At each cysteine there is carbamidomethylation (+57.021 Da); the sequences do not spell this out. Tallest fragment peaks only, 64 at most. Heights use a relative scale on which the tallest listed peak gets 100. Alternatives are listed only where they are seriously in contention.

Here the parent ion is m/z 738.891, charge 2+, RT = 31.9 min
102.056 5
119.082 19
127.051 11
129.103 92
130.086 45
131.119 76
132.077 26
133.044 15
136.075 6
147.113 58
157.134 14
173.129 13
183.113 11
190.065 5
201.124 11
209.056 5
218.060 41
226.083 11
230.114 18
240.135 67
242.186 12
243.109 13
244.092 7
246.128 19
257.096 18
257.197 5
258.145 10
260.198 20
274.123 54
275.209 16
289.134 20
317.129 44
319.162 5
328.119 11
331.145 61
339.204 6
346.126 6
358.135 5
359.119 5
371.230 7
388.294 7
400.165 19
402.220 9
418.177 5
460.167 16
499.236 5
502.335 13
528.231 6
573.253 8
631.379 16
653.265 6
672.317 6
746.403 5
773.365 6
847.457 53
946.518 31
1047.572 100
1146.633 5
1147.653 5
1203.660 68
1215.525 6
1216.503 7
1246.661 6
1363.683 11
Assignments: Imm-E = 102.056; y1-H2O = 129.103; y1-NH3 = 130.086; Imm-C(cam) = 133.044; y1 = 147.113; internal-VT-CO = 173.129; internal-VT-H2O = 183.113; internal-CG-CO = 190.065; internal-VT = 201.124; internal-CG = 218.060; internal-EN-H2O = 226.083; internal-GVT-H2O = 240.135; internal-LK = 242.186; internal-EN = 244.092; a2 = 246.128; y2-H2O = 257.197; internal-GVT = 258.145; b2 = 274.123; y2 = 275.209; internal-CGV = 317.129; b3 = 331.145; internal-TDE = 346.126; internal-DEN = 359.119; y3 = 388.294; internal-CGVT = 418.177; internal-TDEN = 460.167; y4 = 502.335; y5 = 631.379; y6 = 746.403; y7 = 847.457; y8 = 946.518; y9 = 1047.572; y10 = 1146.633; y11 = 1203.660; y12 = 1363.683
Interpretation: ICGVTVTDENLKK - firm, 99%
PTMs: only the fixed ones
Calculated monoisotopic mass: 1475.7654 Da
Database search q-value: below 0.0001
Protein: (R)-2-hydroxyglutaryl-CoA dehydratase subunit beta (hgdB, A0A0B7GRP3)
Protein positions: 153-165
Observed mass: 1475.767 Da
Residues the ladder does not order: none

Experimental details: The sample: material: cell pellet. The enzyme used for digestion was trypsin. Mass spectrometer: Q Exactive.